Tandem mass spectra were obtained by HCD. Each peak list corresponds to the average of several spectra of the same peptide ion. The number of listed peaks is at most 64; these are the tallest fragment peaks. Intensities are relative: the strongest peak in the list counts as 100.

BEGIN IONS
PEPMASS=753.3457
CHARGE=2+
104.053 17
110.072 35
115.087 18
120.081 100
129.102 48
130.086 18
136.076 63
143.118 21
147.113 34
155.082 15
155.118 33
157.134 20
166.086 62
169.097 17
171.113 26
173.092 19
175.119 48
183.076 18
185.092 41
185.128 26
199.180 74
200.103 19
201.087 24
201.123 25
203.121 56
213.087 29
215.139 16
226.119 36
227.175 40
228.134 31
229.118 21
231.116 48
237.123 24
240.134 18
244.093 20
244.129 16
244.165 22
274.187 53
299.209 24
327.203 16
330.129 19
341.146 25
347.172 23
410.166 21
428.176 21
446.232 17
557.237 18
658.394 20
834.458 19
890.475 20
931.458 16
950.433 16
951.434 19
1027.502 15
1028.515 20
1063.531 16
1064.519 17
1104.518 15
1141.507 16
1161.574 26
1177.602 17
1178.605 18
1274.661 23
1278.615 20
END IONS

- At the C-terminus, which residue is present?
  F, phenylalanine.

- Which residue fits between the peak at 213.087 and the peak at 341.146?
  Peak-to-peak difference 128.059; matches glutamine (Q), residue mass 128.059.

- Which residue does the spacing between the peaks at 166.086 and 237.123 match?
  The spacing comes out at 71.037. That corresponds to alanine (A), residue mass 71.037.

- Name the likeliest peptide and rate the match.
  DPQSFAMGHAVQAF
Chance of being right: 99%

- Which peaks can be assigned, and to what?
  104.053: immonium M; 110.072: immonium H; 120.081: immonium F; 166.086: y1; 185.092: a2; 213.087: b2; 237.123: y2; 341.146: b3; 347.172: y3-H2O; 410.166: b4-H2O; 428.176: b4; 557.237: b5-H2O; 931.458: y9; 1141.507: b11

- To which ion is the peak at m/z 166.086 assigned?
  You are looking at y1 at m/z 166.086, which corresponds to the last residue (F), charge 1+.